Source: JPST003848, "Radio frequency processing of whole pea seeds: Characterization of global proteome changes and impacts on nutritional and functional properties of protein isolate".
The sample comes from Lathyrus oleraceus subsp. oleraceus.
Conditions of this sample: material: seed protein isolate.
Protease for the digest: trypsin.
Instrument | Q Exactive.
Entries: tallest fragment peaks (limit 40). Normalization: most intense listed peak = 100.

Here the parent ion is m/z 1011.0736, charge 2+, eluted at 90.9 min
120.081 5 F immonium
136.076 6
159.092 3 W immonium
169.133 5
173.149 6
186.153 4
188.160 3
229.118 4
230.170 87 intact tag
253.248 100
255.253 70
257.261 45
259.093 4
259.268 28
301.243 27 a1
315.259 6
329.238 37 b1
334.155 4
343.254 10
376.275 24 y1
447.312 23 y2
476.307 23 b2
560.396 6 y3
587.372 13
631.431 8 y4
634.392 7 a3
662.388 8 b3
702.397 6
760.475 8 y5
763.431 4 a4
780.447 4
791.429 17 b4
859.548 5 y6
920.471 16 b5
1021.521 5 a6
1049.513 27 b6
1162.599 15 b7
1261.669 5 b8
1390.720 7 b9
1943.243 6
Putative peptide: [TMT6plex]-VFWEEELVEAIAK[TMT6plex], 0.99
Modifications: a TMT 6/10/11-plex tag on the N-terminus and a TMT 6/10/11-plex tag on K13; Explained intensity: 53%; Bonds covered: 12 of 12; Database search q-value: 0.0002; Protein: pyruvate decarboxylase (KIW84_034119, A0A9D4XXQ2); Organism: Pisum sativum; Measured neutral mass: 2020.133 Da; Order not shown by the fragments: none